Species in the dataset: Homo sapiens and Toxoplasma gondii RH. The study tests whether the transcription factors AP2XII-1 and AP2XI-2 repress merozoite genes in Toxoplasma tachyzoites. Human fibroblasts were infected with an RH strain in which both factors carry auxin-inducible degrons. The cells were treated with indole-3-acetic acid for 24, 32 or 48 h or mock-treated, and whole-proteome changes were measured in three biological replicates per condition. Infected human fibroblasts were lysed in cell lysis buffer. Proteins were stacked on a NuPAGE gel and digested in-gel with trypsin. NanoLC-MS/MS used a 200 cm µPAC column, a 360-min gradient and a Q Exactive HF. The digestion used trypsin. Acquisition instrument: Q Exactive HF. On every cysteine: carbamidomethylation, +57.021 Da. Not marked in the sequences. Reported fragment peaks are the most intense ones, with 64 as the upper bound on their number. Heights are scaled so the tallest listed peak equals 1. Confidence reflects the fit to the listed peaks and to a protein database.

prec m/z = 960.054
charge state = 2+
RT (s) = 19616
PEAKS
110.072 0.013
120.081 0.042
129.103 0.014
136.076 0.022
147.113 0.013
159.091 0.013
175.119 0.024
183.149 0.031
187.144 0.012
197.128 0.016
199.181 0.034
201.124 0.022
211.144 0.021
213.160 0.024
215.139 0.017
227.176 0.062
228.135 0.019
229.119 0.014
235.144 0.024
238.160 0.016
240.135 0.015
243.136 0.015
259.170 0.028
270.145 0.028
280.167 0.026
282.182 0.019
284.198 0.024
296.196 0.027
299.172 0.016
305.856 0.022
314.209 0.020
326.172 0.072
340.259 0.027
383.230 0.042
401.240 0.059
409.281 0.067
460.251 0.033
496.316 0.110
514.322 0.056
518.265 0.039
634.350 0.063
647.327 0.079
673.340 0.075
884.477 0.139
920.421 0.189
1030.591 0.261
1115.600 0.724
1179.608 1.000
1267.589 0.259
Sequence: LLLSSILPLYGDM[Oxidation]NLLK 0.90
PTMs: oxidation on M13; Formula: C89H151N19O25S; Monoisotopic mass: 1918.0849 Da; Share of listed intensity explained: 39%; Bond coverage: 6 of 16; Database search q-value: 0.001
Assigned peaks: {"y10": 1179.61, "b5-H2O": 496.32, "b4-H2O": 409.28, "y5": 634.35, "b2": 227.18, "LLSS internal": 401.24, "b5": 514.32, "a2": 199.18, "LLS-H2O internal": 296.20, "b3": 340.26, "immonium Y": 136.08, "LLS internal": 314.21, "y1-H2O": 129.10, "y1": 147.11}